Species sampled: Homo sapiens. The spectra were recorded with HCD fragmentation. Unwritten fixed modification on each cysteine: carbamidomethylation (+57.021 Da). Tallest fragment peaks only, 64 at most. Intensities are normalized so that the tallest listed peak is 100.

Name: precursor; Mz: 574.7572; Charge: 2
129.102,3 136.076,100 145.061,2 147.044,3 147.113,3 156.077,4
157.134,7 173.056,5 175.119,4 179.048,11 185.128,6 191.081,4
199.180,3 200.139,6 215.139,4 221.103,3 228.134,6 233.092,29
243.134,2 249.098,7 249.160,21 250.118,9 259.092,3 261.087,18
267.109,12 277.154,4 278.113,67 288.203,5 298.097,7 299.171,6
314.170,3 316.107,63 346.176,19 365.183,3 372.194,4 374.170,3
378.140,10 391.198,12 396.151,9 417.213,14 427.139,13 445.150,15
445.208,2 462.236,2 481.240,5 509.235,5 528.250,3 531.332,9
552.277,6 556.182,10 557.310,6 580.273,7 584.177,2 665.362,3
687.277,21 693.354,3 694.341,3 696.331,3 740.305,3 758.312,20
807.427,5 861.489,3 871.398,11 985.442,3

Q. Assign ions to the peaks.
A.
136.076: imm Y
157.134: int. LA-CO
179.048: y1
185.128: int. LA
200.139: int. NL-CO
215.139: int. IE-CO
228.134: int. NL
243.134: int. IE
249.098: int. EH-H2O
250.118: a2
259.092: int. EE
261.087: b2-NH3
267.109: int. EH
278.113: b2
298.097: y2-H2O
299.171: int. NLA
314.170: int. AIE
316.107: y2
374.170: b3-NH3
378.140: int. EEH-H2O
391.198: b3
396.151: int. EEH
427.139: y3-H2O
445.150: y3
445.208: b4-NH3
462.236: b4
509.235: int. IEEH
556.182: y4-H2O
557.310: b5-H2O
687.277: y5
740.305: y6-H2O
758.312: y6
871.398: y7
985.442: y8

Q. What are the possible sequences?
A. YNLAIEEHC (firm)

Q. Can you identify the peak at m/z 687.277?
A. m/z 687.277 is assigned as y5, that is, the last 5 residues (IEEHC), charge 1+.

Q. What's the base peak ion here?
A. m/z 136.076 represents imm Y, namely the immonium ion of tyrosine.

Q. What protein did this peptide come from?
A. Cathepsin Z (CTSZ, Q9UBR2), residues 288 to 296.